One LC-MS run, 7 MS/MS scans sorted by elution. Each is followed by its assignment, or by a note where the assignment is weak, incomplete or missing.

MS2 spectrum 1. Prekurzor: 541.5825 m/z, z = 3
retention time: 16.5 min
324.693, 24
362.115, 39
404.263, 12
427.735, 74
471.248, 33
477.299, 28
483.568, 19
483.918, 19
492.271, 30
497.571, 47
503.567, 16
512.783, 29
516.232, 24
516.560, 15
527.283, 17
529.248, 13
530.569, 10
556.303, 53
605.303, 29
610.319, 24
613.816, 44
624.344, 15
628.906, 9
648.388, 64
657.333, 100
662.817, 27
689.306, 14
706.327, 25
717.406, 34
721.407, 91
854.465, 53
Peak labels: {"y3+": 404.263, "y5+": 648.388, "y5++": 324.693, "y10++": 605.303, "y11++": 662.817, "y12++": 706.327, "y6-H3PO4+": 717.406, "y7-H3PO4+": 854.465, "y7-H3PO4++": 427.735, "y9-H3PO4++": 512.783, "y10-H3PO4++": 556.303, "y11-H3PO4++": 613.816, "y12-H3PO4++": 657.333}
Peptide candidates: {"NPSDSAVHS[+79.9663]PFTKR": "99%"}
Formula: C66H104N21O25P

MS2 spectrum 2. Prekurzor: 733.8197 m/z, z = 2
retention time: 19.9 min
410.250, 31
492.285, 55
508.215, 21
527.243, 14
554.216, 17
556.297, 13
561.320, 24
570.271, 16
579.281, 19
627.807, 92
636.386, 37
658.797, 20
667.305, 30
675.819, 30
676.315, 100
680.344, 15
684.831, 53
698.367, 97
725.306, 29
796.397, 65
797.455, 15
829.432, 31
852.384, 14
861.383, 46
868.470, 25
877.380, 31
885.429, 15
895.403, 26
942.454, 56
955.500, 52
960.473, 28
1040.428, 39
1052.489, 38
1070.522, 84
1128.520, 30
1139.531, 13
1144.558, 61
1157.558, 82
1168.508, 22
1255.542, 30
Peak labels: {"y4+": 492.285, "y7+": 895.403, "y9++": 527.243, "y10+": 1168.508, "y11+": 1255.542, "y6-H3PO4+": 698.367, "y8-H3PO4+": 868.470, "y9-H3PO4+": 955.500, "y10-H3PO4+": 1070.522, "y11-H3PO4+": 1157.558, "y11-H3PO4++": 579.281, "y12-H3PO4++": 627.807, "b6-H2O+": 554.216, "b9-H3PO4+": 877.380, "p-H3PO4++": 684.831, "p-NH3++": 725.306}
Peptide candidates: {"NPSDSAVHS[+79.9663]PFTK": "99%"}
Formula: C60H92N17O24P

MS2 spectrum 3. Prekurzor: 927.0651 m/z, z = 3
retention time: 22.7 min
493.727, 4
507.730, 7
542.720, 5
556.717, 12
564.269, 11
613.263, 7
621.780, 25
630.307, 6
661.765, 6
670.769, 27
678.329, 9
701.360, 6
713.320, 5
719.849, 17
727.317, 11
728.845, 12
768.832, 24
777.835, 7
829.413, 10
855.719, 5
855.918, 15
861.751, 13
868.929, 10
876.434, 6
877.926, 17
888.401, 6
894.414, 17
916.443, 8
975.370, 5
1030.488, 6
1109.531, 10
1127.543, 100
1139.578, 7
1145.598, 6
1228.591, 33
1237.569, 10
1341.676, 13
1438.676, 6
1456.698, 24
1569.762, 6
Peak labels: {"y8+": 701.360, "y10+": 829.413, "y11+": 916.443, "y12+": 1030.488, "y13+": 1127.543, "y13++": 564.269, "y14+": 1228.591, "y15+": 1341.676, "y16+": 1456.698, "y16++": 728.845, "y17+": 1569.762, "y13-H2O+": 1109.531, "y16-H2O+": 1438.676, "y16-H2O++": 719.849, "b9-H3PO4+": 975.370, "b10-H3PO4++": 556.717, "b11-H3PO4++": 613.263, "b12-H3PO4++": 670.769, "b13-H3PO4++": 727.317, "b14-H3PO4++": 777.835, "p-H3PO4+++": 894.414}
Peptide candidates: {"S[+79.9663]RSHTS[+79.9663]EGAHLDITPNSGAAGNSAGPK": "25%", "S[+79.9663]RS[+79.9663]HTSEGAHLDITPNSGAAGNSAGPK": "20%", "S[+79.9663]RSHT[+79.9663]SEGAHLDITPNSGAAGNSAGPK": "15%", "SRS[+79.9663]HTS[+79.9663]EGAHLDITPNSGAAGNSAGPK": "15%", "something unlisted": "25%"}

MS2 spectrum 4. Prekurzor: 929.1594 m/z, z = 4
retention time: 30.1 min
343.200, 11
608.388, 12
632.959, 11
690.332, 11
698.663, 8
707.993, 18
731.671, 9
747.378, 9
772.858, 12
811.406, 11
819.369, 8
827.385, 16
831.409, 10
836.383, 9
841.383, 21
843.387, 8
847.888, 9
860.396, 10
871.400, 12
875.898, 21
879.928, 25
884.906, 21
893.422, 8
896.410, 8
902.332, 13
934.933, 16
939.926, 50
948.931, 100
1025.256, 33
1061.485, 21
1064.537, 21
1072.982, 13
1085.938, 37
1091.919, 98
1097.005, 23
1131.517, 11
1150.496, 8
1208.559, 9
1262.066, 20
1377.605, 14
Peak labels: {"y3+": 343.200, "b6+": 608.388, "b10+": 1064.537, "b15++": 772.858, "b16++": 841.383, "b17++": 884.906, "b18++": 948.931, "b18+++": 632.959, "b20++": 1061.485, "b20+++": 707.993, "b21++": 1097.005, "b21+++": 731.671, "b24++": 1262.066, "y7-H2O+": 843.387, "y11-H3PO4+": 1208.559, "y16-H3PO4++": 860.396, "b17-H2O++": 875.898, "b18-H2O++": 939.926, "b22-H2O++": 1131.517}
Peptide candidates: {"RLLGPAPEDDGGHNDHSQPQASQDQDSHTLS[+79.9663]PQV": "60%", "RLLGPAPEDDGGHNDHSQPQASQDQDS[+79.9663]HTLSPQV": "15%", "RLLGPAPEDDGGHNDHSQPQASQDQDSHT[+79.9663]LSPQV": "10%"}

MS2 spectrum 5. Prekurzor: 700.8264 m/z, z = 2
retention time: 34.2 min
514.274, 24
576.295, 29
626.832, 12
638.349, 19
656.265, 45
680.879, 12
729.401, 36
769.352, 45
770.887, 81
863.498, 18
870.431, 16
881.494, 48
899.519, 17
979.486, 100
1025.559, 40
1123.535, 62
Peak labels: {"y6+": 656.265, "y7+": 769.352, "y9+": 979.486, "y11+": 1123.535, "y9-H3PO4+": 881.494, "y11-H3PO4+": 1025.559}
Peptide candidates: {"NYGSPLISGST[+79.9663]PK": "45%", "NYGSPLISGS[+79.9663]TPK": "30%", "NYGSPLIS[+79.9663]GSTPK": "15%"}

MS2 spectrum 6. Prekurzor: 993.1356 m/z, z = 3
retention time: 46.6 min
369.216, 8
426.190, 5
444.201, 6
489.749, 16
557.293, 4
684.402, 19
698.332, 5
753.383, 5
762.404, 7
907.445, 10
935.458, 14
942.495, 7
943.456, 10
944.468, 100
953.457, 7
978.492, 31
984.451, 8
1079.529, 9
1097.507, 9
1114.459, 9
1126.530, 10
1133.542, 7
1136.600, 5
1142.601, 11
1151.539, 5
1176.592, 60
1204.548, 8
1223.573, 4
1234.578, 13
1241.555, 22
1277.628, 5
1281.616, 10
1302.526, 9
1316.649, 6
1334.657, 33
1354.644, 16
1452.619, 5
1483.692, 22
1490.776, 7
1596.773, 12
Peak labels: {"y7+": 753.383, "y9+": 978.492, "y9++": 489.749, "y10+": 1079.529, "y11+": 1176.592, "y12+": 1277.628, "y13+": 1334.657, "b11+": 1151.539, "y13-H2O+": 1316.649, "b11-H2O+": 1133.542, "b12-H3PO4+": 1234.578, "b24-H3PO4++": 1223.573}
Peptide candidates: {"LSVGS[+79.9663]VTSRPST[+79.9663]PTLGTPTPQTMSVSTK": "20%", "LS[+79.9663]VGSVTSRPST[+79.9663]PTLGTPTPQTMSVSTK": "20%", "LSVGSVTS[+79.9663]RPST[+79.9663]PTLGTPTPQTMSVSTK": "10%", "LSVGSVT[+79.9663]SRPST[+79.9663]PTLGTPTPQTMSVSTK": "5%", "something unlisted": "45%"}

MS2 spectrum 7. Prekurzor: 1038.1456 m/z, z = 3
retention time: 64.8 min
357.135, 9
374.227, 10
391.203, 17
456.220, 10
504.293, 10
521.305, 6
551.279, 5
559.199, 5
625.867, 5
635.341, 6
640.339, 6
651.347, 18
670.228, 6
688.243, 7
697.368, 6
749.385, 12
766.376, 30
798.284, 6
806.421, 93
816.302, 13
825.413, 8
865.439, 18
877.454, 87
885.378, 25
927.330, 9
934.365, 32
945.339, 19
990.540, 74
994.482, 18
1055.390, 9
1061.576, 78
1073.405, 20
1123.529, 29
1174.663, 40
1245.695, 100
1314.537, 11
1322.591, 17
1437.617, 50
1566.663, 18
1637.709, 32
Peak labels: {"y4+": 521.305, "y5+": 635.341, "y6+": 749.385, "y7+": 806.421, "y8+": 877.454, "y9+": 990.540, "y10+": 1061.576, "y11+": 1174.663, "y12+": 1245.695, "b6-H3PO4+": 559.199, "b7-H3PO4+": 688.243, "b8-H3PO4+": 816.302, "b9-H3PO4+": 945.339, "b11-H3PO4+": 1073.405, "b14-H3PO4+": 1314.537, "internal NQNV": 456.220}
Peptide candidates: {"T[+79.9663]SGSDEEQEGAGAINQNVALAIAGNNFNLK": "35%", "TSGS[+79.9663]DEEQEGAGAINQNVALAIAGNNFNLK": "35%", "TS[+79.9663]GSDEEQEGAGAINQNVALAIAGNNFNLK": "25%"}

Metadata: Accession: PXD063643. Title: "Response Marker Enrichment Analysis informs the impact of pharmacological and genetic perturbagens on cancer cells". Sample source (organism): Homo sapiens. Cells lysed in urea buffer, digested with trypsin beads, desalted on C18 plus carbon tips, phosphopeptides enriched with TiO2; label-free LC-MS/MS on a Q Exactive. Conditions of this sample: strain: P31/FUJ; material: acute myeloid leukaemia cell line cells; health: acute myeloid leukaemia; extract: phosphopeptide enrichment (TiO2). Cleaved with trypsin. Source instrument: Q Exactive.